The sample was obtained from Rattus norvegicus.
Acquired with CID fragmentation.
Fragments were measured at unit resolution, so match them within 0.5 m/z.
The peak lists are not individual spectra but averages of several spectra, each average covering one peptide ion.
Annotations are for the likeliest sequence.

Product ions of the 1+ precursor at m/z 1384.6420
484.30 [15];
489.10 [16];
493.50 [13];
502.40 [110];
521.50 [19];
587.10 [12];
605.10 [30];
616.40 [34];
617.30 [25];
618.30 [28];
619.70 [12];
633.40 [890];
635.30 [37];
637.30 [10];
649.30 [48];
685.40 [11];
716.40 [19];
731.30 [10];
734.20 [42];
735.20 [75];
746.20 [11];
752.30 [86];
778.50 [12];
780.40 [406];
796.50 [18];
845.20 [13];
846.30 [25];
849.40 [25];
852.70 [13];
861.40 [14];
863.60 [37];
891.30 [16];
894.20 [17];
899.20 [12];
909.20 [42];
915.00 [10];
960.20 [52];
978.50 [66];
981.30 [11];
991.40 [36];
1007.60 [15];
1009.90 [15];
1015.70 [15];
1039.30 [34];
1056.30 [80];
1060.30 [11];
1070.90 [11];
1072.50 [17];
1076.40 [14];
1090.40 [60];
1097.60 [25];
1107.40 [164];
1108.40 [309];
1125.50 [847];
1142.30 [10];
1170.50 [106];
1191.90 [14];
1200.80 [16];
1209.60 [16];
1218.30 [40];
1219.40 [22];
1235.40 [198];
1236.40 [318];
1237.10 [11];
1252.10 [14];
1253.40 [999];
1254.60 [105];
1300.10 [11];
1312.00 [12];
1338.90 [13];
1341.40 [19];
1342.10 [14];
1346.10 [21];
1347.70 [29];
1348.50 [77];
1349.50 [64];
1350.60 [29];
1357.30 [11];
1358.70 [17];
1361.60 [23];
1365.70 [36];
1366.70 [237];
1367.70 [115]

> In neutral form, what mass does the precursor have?
Taking the proton mass 1.00728 off the m/z and then multiplying by 1 gives 1383.635 Da.

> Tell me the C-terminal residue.
L/I, leucine or isoleucine.

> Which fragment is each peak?
633.40: y5, 780.40: y6 +F, 1056.30: y8 +FE, 1170.50: y9 +N, 752.30: b6, 1125.50: b9 +PEF, 1253.40: b10 +Q, 1107.40: b9-H2O, 1108.40: b9-NH3, 1235.40: b10-H2O, 1236.40: b10-NH3, 1366.70: parent-H2O, 1254.60: b10 iso1

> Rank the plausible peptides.
DVNFEFPEFQL, very high

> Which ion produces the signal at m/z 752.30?
The signal at m/z 752.30 corresponds to b6, namely the first 6 residues (DVNFEF), charge 1+.

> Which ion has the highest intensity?
The annotation at m/z 1253.40 is b10, which stands for the first 10 residues (DVNFEFPEFQ), charge 1+.

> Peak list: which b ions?
b6, b9 and b10.

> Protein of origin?
Small ribosomal subunit protein eS7 (Rps7, P62083), residues 184 to 194.